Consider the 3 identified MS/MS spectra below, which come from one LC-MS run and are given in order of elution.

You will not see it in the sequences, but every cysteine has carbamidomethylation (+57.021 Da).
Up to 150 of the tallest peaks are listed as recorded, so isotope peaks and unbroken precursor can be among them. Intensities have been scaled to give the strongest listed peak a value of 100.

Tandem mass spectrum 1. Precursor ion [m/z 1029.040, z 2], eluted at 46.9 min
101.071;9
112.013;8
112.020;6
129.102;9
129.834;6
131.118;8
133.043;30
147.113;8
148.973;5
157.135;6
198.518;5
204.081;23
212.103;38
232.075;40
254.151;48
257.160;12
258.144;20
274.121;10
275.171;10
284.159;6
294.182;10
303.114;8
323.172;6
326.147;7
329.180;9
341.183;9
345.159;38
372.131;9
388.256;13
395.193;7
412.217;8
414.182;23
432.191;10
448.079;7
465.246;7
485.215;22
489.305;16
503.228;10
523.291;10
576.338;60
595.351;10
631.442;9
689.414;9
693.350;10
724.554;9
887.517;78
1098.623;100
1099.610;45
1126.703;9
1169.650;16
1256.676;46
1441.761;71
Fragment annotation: imm Q (101.071), y1-H2O (129.102), imm C(cam) (133.043), y1 (147.113), int(CA-CO) (204.081), int(PN) (212.103), int(CA) (232.075), b3-H2O (254.151), y2-H2O (257.160), y2-NH3 (258.144), int(LC) (274.121), y2 (275.171), int(LCA) (345.159), y3 (388.256), b4-H2O (414.182), b4 (432.191), b5-H2O (485.215), y4 (489.305), b5 (503.228), int(PNPTL) (523.291), y5 (576.338), y6 (689.414), y8 (887.517), y10 (1098.623), y11 (1169.650), y12 (1256.676), y14 (1441.761)
Best candidate: ASLCALGQSAPNPTLSTIQK
Estimated confidence: 0.99
Other possibilities: none
Calculated mass: 2056.0623 Da
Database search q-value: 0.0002

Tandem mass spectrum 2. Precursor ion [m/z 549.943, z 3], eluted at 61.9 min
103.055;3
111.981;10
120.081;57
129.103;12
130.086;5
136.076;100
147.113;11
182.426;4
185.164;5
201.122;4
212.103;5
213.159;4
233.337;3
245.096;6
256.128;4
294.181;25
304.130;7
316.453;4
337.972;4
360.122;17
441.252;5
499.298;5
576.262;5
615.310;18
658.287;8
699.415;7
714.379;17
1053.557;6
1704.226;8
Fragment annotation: imm F (120.081), y1-H2O (129.103), y1-NH3 (130.086), imm Y (136.076), y1 (147.113), int(IV-CO) (185.164), int(IV) (213.159), int(PM[+15.9949]) (245.096), y4-NH3++ (256.128), y2 (294.181), int(PM[+15.9949]D) (360.122), y3 (441.252), y5 (615.310), b6 (658.287), y6 (714.379)
Best candidate: LPM[+15.9949]DQGYIVSSFFK
Estimated confidence: 0.90
Other possibilities: none
Calculated mass: 1646.8014 Da
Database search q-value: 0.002

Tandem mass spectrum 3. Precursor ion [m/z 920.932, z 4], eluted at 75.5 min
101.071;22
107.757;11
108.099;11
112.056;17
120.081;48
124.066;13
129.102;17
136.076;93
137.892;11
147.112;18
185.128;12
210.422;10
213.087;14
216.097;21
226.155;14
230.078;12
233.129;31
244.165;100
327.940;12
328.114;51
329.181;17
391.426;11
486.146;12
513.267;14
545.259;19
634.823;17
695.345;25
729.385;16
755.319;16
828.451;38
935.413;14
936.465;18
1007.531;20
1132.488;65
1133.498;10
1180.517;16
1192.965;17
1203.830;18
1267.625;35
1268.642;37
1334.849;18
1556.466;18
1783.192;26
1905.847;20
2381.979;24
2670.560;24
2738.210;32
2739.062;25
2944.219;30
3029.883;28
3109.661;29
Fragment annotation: imm Q (101.071), imm F (120.081), y1-H2O (129.102), imm Y (136.076), y1 (147.112), y2-H2O (226.155), b3 (230.078), y2 (244.165), int(PDD) (328.114), int(ISQ) (329.181), y5 (545.259), y7 (729.385), b7 (755.319), y8 (828.451)
Best candidate: DGGM[+15.9949]IQHITYPDDFMSQQETTISQIVALADDPK
Estimated confidence: 0.85
Other possibilities: none
Calculated mass: 3679.7022 Da
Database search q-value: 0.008

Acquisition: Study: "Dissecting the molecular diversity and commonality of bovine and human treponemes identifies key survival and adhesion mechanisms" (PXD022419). Sample conditions: organism: Treponema pedis; material: cell pellet. Proteolytic enzyme: trypsin. The instrument was Q Exactive.